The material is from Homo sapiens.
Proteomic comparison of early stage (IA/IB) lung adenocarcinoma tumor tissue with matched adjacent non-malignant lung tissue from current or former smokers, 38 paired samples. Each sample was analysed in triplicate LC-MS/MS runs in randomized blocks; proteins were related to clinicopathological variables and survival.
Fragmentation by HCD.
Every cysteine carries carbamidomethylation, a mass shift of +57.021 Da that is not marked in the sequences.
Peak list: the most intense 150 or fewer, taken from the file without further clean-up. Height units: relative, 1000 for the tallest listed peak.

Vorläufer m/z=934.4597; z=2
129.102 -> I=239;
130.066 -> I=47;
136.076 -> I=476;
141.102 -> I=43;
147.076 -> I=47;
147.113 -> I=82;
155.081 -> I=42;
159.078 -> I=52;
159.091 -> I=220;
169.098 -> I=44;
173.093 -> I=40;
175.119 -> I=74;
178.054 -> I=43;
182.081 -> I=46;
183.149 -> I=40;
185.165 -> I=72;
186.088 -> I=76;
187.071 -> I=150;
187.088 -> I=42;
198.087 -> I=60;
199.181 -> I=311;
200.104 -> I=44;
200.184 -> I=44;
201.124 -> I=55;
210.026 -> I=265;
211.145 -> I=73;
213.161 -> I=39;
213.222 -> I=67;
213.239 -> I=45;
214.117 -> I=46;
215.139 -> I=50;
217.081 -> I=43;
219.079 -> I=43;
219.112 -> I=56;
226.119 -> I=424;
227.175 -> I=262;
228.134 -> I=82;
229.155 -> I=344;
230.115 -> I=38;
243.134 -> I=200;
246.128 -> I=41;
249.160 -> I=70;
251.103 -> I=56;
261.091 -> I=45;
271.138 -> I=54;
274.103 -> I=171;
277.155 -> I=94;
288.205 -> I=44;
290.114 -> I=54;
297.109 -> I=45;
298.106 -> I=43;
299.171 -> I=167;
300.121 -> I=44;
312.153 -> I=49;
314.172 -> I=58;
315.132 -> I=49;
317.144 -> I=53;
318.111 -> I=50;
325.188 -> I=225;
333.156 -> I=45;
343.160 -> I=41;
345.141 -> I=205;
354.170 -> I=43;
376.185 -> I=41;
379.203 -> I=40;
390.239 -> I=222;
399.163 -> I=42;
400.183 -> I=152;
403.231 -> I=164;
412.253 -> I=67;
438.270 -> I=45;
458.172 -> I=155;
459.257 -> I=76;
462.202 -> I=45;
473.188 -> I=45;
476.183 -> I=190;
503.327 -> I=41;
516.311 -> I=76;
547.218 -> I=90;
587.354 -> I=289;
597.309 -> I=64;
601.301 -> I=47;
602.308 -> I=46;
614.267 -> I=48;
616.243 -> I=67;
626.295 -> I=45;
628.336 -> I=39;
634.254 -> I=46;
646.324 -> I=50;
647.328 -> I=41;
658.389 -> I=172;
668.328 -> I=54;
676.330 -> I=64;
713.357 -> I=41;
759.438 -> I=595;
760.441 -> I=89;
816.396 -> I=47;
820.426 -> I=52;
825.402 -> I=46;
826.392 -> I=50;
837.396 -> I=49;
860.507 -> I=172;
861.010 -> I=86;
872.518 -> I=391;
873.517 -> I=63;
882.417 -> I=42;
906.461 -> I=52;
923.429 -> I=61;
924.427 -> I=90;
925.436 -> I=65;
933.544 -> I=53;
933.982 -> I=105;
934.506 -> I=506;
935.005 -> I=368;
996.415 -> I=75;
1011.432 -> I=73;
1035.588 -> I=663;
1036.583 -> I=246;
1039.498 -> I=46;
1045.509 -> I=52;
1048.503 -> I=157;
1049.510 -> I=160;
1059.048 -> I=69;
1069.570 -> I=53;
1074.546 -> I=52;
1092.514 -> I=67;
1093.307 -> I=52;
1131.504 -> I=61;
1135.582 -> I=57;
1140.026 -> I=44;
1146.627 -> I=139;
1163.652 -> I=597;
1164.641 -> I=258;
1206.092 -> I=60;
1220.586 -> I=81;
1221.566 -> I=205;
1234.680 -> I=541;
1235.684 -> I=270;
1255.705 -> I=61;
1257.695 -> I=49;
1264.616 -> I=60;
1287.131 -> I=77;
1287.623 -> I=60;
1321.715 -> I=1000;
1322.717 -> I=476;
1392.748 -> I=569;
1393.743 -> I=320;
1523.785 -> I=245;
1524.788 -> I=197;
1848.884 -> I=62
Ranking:
1. ASGEMASAQYITAALRDL | confident, 99%
Formula: C79H130N22O28S
Calculated mass: 1866.9146 Da
Precursor error: -5.2 ppm
Explained intensity: 49%
Backbone bonds with an ion: 13 of 17
Protein: Ubiquitin carboxyl-terminal hydrolase 14 (USP14, P54578)
Taxon: Homo sapiens
Order not shown by the fragments: A1-S2, G3-E4, R16-L18
Identified fragments: 136.076 [Y immonium], 155.081 [int. TA-H2O], 159.078 [b2], 173.093 [int. TA], 187.071 [int. GE], 198.087 [b3-H2O], 200.104 [int. AQ], 215.139 [int. IT], 230.115 [int. ASA], 249.160 [int. YI-CO], 261.091 [int. EM], 274.103 [int. SGE], 277.155 [int. YI], 317.144 [a4], 318.111 [int. GEM], 345.141 [b4], 403.231 [y3], 458.172 [b5-H2O], 476.183 [b5], 516.311 [y4], 547.218 [b6], 587.354 [y5], 616.243 [b7-H2O], 634.254 [b7], 658.389 [y6], 759.438 [y7], 760.441 [y7 isotope], 872.518 [y8], 873.517 [y8 isotope], 996.415 [b10], 1035.588 [y9], 1036.583 [y9 isotope], 1146.627 [y10-NH3], 1163.652 [y10], 1234.680 [y11], 1235.684 [y11 isotope], 1321.715 [y12], 1322.717 [y12 isotope], 1392.748 [y13], 1393.743 [y13 isotope], 1523.785 [y14], 1524.788 [y14 isotope]